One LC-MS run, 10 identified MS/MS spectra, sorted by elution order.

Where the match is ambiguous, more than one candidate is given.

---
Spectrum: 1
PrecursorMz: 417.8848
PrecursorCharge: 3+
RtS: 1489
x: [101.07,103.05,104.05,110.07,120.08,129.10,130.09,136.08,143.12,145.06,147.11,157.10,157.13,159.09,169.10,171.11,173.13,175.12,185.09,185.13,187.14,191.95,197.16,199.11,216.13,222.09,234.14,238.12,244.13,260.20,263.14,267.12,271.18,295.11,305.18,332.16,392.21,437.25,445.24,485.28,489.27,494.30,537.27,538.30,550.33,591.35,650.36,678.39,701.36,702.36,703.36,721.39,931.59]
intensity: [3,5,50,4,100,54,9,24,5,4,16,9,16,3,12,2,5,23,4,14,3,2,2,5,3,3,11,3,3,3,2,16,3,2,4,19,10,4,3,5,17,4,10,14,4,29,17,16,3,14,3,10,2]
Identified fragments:
y1 +K 147.11
y2 +S 234.14
y3 +A 305.18
y4 +S 392.21
y5 +P 489.27
b4 485.28
y1-H2O 129.10
y1-NH3 130.09
y2-H2O 216.13
FPS internal 332.16
Imm-M 104.05
Imm-F 120.08
Top candidate: KLNEMFPSASK [firm]
Elemental formula: C55H90N14O17S
Share of listed intensity explained: 49%
Protein: Protein kinase domain-containing protein (PCOR1329_LOCUS54166, A0ABN9V5Q1)
Measured neutral mass: 1250.633 Da

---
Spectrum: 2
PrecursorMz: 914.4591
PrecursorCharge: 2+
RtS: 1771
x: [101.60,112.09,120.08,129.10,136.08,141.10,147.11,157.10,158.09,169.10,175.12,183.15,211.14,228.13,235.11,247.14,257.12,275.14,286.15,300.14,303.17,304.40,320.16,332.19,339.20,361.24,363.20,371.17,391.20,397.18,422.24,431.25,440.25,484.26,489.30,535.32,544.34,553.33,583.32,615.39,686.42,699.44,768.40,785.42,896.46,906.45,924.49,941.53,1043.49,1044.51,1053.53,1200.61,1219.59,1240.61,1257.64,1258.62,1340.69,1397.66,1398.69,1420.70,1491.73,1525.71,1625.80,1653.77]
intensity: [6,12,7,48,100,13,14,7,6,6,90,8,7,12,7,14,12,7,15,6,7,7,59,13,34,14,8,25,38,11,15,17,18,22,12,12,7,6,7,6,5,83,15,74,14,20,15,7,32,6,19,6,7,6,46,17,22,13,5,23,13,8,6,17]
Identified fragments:
y1 +R 175.12
y2 +Q 303.17
y7 785.42
y8 +R 941.53
b2 +GV 157.10
b3 +Y 320.16
b4 +A 391.20
b9 1043.49
b13 1397.66
b14 +Q 1525.71
b15 +Q 1653.77
y1-NH3 158.09
y2-NH3 286.15
y7-NH3 768.40
y8-NH3 924.49
y9-NH3 1053.53
y10-NH3 1200.61
y11-NH3 1257.64
y12-NH3 1420.70
y13-NH3 1491.73
a2 129.10
a4 363.20
a15 1625.80
VQ internal 228.13
YA internal 235.11
QQ internal 257.12
Imm-R-NH3 112.09
Imm-F 120.08
Imm-Y 136.08
Top candidate: GVYAYGFERPSAVQQR [firm]
Elemental formula: C82H122N24O24
Share of listed intensity explained: 59%
Measured neutral mass: 1826.904 Da

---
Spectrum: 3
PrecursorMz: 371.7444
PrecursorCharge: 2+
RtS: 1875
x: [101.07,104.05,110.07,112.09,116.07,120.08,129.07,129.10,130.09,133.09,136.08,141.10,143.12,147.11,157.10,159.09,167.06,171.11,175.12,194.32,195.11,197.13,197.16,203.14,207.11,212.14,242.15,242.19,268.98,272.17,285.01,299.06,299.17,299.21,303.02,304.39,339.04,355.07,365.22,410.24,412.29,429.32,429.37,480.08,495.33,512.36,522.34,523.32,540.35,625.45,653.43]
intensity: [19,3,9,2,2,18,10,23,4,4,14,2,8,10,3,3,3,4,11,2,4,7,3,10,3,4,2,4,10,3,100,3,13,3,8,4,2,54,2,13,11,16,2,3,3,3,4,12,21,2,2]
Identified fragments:
y2 +IA 203.14
b2 +KL 242.19
b3 +G 299.21
b4 +L 412.29
b5 +Q 540.35
b6 +I 653.43
b5-H2O 522.34
b5-NH3 523.32
a5 512.36
Imm-Q 101.07
Top candidate: KLGLQIA [good]
Elemental formula: C34H63N9O9
Share of listed intensity explained: 18%
Measured neutral mass: 741.474 Da

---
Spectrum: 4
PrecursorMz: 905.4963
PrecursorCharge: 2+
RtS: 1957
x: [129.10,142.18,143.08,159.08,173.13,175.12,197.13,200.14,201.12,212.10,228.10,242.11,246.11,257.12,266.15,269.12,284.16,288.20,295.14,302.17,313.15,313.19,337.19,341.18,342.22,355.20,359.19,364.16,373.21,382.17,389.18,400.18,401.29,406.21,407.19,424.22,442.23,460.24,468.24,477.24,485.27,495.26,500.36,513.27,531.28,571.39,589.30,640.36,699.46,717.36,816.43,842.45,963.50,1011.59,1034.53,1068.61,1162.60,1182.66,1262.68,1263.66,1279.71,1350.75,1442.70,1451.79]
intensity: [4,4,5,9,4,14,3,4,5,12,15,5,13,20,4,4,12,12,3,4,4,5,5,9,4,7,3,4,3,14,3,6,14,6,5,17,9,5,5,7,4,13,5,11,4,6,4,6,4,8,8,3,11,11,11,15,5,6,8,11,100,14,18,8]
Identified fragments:
y1 +R 175.12
y2 +L 288.20
y3 +I 401.29
y4 +V 500.36
y5 +A 571.39
y6 +Q 699.46
y9 +PSQ 1011.59
y10 +G 1068.61
y11 +N 1182.66
y12 +P 1279.71
y12^2 640.36
y13 +A 1350.75
y14 +T 1451.79
b2 +SA 159.08
b3 +S 246.11
b4 +L 359.19
b5 +T 460.24
b6 +A 531.28
y12-NH3 1262.68
b3-H2O 228.10
b4-H2O 341.18
b5-H2O 442.23
b6-H2O 513.27
SL-CO internal 173.13
SL internal 201.12
PN internal 212.10
GPS internal 242.11
QQ internal 257.12
PNG internal 269.12
SLT-H2O internal 284.16
PSQ-H2O internal 295.14
SLT internal 302.17
PSQ internal 313.15
ASLT internal 373.21
Top candidate: SASLTAPNGPSQQAVILR [firm]
Elemental formula: C77H132N24O26
Share of listed intensity explained: 65%
Measured neutral mass: 1808.978 Da

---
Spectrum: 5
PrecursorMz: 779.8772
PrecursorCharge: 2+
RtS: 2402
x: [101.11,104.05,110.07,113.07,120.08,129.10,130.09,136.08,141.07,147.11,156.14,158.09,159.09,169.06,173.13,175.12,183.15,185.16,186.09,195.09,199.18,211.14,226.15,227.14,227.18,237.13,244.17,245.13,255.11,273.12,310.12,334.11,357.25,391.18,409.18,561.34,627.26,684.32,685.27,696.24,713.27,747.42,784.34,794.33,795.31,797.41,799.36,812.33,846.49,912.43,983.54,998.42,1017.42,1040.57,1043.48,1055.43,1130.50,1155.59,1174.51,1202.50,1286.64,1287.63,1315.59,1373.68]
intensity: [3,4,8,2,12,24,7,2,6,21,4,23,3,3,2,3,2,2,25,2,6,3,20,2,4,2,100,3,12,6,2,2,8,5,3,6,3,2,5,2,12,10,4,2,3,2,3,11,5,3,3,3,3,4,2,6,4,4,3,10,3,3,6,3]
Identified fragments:
y1 +K 147.11
y2 +P 244.17
y3 +L 357.25
y5 +GF 561.34
y6 +W 747.42
y7 +V 846.49
y8 +H 983.54
y9 +G 1040.57
y10 +D 1155.59
y11 +M 1286.64
b2 +NA 186.09
b3 +S 273.12
b7 713.27
b8 +V 812.33
b9 +W 998.42
b10 +G 1055.43
b11 +F 1202.50
b12 +L 1315.59
y1-H2O 129.10
y1-NH3 130.09
y2-H2O 226.15
y2-NH3 227.14
b2-NH3 169.06
b3-H2O 255.11
b7-NH3 696.24
b8-H2O 794.33
b8-NH3 795.31
a2 158.09
a3 245.13
a7 685.27
a8 784.34
a11 1174.51
LP-CO internal 183.15
GH internal 195.09
LP internal 211.14
HV internal 237.13
DGH internal 310.12
SMD internal 334.11
WGF internal 391.18
DGHV internal 409.18
Imm-K 101.11
Imm-M 104.05
Imm-H 110.07
Imm-F 120.08
Imm-W 159.09
Top candidate: NASMDGHVWGFLPK [firm]
Elemental formula: C71H103N19O19S
Share of listed intensity explained: 87%
Protein: Mitochondrial inner membrane protease subunit (PCOR1329_LOCUS27365, A0ABN9S7W9)
Measured neutral mass: 1557.740 Da

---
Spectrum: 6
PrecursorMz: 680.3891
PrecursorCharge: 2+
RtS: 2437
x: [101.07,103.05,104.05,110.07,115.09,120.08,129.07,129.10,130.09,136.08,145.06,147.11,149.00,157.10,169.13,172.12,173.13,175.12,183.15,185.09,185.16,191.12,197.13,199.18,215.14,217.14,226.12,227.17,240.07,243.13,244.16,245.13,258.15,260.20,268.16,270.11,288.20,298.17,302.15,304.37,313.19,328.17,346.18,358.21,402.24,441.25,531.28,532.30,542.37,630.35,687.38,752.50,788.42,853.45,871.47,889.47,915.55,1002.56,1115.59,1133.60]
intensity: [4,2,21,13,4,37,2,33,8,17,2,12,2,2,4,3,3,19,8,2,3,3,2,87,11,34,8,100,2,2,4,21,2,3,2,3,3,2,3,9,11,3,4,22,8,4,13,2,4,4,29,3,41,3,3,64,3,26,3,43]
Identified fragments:
y1 +R 175.12
y2 +I 288.20
y3 +N 402.24
y4 +E 531.28
y5 +V 630.35
y6 +G 687.38
y7 +T 788.42
y8 +T 889.47
y9 +L 1002.56
y10 +M 1133.60
b2 +LI 227.17
b3 +M 358.21
y10-H2O 1115.59
a2 199.18
GV-CO internal 129.10
GV internal 157.10
LT-H2O internal 197.13
LT internal 215.14
IM-CO internal 217.14
IM internal 245.13
TGV internal 258.15
MLT-H2O internal 328.17
MLT internal 346.18
Imm-M 104.05
Top candidate: LIMLTTGVENIR [firm]
Elemental formula: C59H106N16O18S
Share of listed intensity explained: 75%
Protein: Aminoacyl-tRNA synthetase class II (D/K/N) domain-containing protein (PCOR1329_LOCUS16613, A0ABN9R0S3)
Measured neutral mass: 1358.764 Da

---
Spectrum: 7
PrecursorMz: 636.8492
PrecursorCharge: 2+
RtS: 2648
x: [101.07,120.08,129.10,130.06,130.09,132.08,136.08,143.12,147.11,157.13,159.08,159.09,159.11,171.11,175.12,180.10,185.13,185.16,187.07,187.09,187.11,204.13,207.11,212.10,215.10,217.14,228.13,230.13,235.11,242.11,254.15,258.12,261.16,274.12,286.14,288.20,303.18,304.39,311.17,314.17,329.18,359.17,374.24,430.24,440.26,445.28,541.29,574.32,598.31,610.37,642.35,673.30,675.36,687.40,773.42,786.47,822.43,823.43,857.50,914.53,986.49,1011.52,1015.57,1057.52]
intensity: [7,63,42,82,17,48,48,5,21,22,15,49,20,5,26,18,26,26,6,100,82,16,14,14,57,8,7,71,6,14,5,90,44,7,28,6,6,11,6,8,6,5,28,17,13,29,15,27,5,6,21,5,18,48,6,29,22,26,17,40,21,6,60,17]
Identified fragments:
y1 +K 147.11
y2 +G 204.13
y3 +G 261.16
y4 +I 374.24
y5 +A 445.28
y6 +E 574.32
y7 +L 687.40
y8 +V 786.47
y9 +A 857.50
y10 +G 914.53
y11 +T 1015.57
b2 +AW 258.12
b3 +T 359.17
y1-H2O 129.10
y1-NH3 130.09
y2-NH3 187.11
a2 230.13
AV-CO internal 143.12
AI-CO internal 157.13
TG internal 159.08
AV internal 171.11
AI internal 185.13
GAV internal 228.13
LEA internal 314.17
TGAV internal 329.18
Imm-W 159.09
Top candidate: AWTGAVLEAIGGK [firm]
Elemental formula: C58H93N15O17
Share of listed intensity explained: 50%
Protein: Alanine--tRNA ligase (PCOR1329_LOCUS26152, A0ABN9S382)
Measured neutral mass: 1271.684 Da

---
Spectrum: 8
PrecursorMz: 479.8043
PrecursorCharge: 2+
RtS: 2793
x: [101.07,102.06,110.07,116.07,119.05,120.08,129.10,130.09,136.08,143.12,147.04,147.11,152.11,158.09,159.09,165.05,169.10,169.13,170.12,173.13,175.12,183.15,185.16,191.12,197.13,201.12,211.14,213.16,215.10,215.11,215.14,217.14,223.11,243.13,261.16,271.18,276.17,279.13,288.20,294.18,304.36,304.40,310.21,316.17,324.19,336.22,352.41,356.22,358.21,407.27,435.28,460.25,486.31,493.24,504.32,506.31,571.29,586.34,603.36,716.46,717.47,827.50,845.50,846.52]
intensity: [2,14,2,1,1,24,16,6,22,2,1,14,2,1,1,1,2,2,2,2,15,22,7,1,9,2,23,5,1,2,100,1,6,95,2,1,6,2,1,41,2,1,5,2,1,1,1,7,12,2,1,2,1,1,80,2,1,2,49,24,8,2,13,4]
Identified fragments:
y1 +K 147.11
y2 +F 294.18
y3 +I 407.27
y4 +P 504.32
y7 +ELV 845.50
b2 +LE 243.13
b3 +L 356.22
y1-H2O 129.10
y1-NH3 130.09
y2-H2O 276.17
y4-H2O 486.31
y7-H2O 827.50
a2 215.14
VP-CO internal 169.13
PI-CO internal 183.15
LV-CO internal 185.16
VP internal 197.13
PI internal 211.14
LV internal 213.16
IF internal 261.16
LVP internal 310.21
PIF internal 358.21
Imm-E 102.06
Imm-F 120.08
Top candidate: LELVPIFK [firm]
Elemental formula: C48H79N9O11
Share of listed intensity explained: 74%
Protein: PS II complex 12 kDa extrinsic protein (PCOR1329_LOCUS74589, A0ABN9X938)
Measured neutral mass: 957.594 Da

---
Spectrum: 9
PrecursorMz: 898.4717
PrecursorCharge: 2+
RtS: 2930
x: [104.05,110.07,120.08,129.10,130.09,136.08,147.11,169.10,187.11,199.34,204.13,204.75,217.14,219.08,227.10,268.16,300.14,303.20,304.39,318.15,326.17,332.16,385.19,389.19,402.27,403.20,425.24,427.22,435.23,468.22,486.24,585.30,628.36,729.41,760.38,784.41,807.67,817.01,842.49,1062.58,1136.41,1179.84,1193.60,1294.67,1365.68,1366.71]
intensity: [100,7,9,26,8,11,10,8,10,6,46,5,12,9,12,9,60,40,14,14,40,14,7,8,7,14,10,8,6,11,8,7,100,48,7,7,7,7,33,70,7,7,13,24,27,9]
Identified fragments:
y1 +K 147.11
y2 +G 204.13
y3 +V 303.20
y4 +V 402.27
y6 +PE 628.36
y7 +T 729.41
y8 +I 842.49
y10 +GY 1062.58
y12 +TM 1294.67
b2 +VS 187.11
b3 +M 318.15
y1-H2O 129.10
y1-NH3 130.09
b2-H2O 169.10
b3-H2O 300.14
b6-H2O 585.30
SM internal 219.08
PE internal 227.10
PEV internal 326.17
SML internal 332.16
SMLA internal 403.20
PEVV internal 425.24
TPEV internal 427.22
Imm-M 104.05
Imm-Y 136.08
Top candidate: VSMLATMGYITPEVVGK [firm]
Elemental formula: C80H134N18O24S2
Share of listed intensity explained: 79%
Measured neutral mass: 1794.929 Da

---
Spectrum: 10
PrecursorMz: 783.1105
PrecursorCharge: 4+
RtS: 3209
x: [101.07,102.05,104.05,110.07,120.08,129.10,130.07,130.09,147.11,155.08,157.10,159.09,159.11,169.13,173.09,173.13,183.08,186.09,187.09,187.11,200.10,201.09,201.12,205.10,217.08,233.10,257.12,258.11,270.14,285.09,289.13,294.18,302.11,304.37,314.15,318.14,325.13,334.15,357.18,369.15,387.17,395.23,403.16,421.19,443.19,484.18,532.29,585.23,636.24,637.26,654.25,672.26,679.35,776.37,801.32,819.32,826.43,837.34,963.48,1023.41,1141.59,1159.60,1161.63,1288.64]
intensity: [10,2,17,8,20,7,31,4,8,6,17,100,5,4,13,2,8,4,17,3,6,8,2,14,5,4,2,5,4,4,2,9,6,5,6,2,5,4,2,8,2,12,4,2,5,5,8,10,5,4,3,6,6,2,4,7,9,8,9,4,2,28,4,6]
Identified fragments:
y1 +K 147.11
y2 +F 294.18
y3 +T 395.23
y4 +H 532.29
y5 +F 679.35
y6 +F 826.43
y7 +H 963.48
y9 +PV 1159.60
y10 +E 1288.64
b2 +EA 201.09
b3 +W 387.17
b7 837.34
b8 +W 1023.41
y1-H2O 129.10
y1-NH3 130.09
y9-H2O 1141.59
b2-H2O 183.08
b3-H2O 369.15
b4-H2O 484.18
b5-H2O 585.23
b6-H2O 672.26
b7-H2O 819.32
a1 102.05
a2 173.09
SV-CO internal 159.11
VT-CO internal 173.13
GGA internal 186.09
SV internal 187.11
AQ internal 200.10
VT internal 201.12
TM-CO internal 205.10
DT internal 217.08
TM internal 233.10
GAQ internal 257.12
QE internal 258.11
WD internal 302.11
GGAQ internal 314.15
FW internal 334.15
WDT internal 403.16
SFW internal 421.19
Imm-Q 101.07
Imm-M 104.05
Imm-H 110.07
Imm-F 120.08
Imm-W 159.09
Top candidate: EAWDTSFWSSVTMGGAQEPVHFFHTFK [firm]
Elemental formula: C146H197N35O41S
Share of listed intensity explained: 77%
Protein: Granule-bound starch synthase 1, chloroplastic/amyloplastic (PCOR1329_LOCUS53679, A0ABN9V1B6)
Measured neutral mass: 3128.413 Da

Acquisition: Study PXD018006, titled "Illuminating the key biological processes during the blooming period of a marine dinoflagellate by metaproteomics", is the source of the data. Sample organism: Prorocentrum donghaiense. Metaproteomic comparison of field-collected cells of the bloom-forming marine dinoflagellate Prorocentrum donghaiense at non-bloom, mid-bloom and late-bloom stages, asking how high biomass growth is sustained under low CO2 and inorganic nutrients. The deposited runs appear to be high-pH fractions of peptide samples. Trypsin digestion, Strata-X C18 desalting, high-pH reversed-phase fractionation into 10 fractions, each analysed twice by nano-LC-MS/MS on a Q Exactive HF, data-dependent top-30 acquisition, label-free. Conditions of this sample: material: cells (field phytoplankton); setting: coastal sea, dinoflagellate bloom area; extract: tryptic peptides, high-pH reversed-phase fraction. Digestion protease: trypsin. Mass spectrometer: Q Exactive HF. Fragmentation method: HCD.